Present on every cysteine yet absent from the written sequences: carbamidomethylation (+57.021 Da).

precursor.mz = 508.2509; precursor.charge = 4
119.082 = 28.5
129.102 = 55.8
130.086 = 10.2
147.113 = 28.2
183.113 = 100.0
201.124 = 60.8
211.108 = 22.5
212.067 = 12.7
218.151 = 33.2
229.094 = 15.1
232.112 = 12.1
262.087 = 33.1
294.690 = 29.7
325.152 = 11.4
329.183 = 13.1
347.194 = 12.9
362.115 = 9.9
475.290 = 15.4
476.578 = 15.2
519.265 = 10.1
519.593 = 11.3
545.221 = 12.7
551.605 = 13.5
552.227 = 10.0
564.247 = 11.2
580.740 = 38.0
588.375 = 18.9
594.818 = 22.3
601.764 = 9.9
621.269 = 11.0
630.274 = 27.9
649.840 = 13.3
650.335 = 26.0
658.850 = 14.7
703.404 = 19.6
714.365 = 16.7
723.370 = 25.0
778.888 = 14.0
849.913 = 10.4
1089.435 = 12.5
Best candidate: EVNNQEQNNEKN[Deamidated]LKEAK, probability 95%
PTMs: deamidation on N12; Formula: C82H136N26O34; Calculated mass: 2028.9712 Da
Labelled peaks:
147.11: y1
218.15: y2
347.19: y3
475.29: y4
588.38: y5
294.69: y5(2+)
703.40: y6
594.82: y10(2+)
658.85: y11(2+)
723.37: y12(2+)
129.10: y1-H2O
130.09: y1-NH3
329.18: y3-H2O
649.84: y11-H2O(2+)
650.34: y11-NH3(2+)
714.37: y12-H2O(2+)
778.89: y13-NH3(2+)
211.11: b2-H2O
325.15: b3-H2O
201.12: a2
229.09: internal NN

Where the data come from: Species: Borreliella burgdorferi. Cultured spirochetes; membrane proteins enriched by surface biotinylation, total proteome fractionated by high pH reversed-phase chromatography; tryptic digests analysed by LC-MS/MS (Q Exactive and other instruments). Recorded for this sample: run type: fraction series; strain: B31-5A4; extract: total proteome, high pH reversed-phase fractionation; fraction: fraction 5.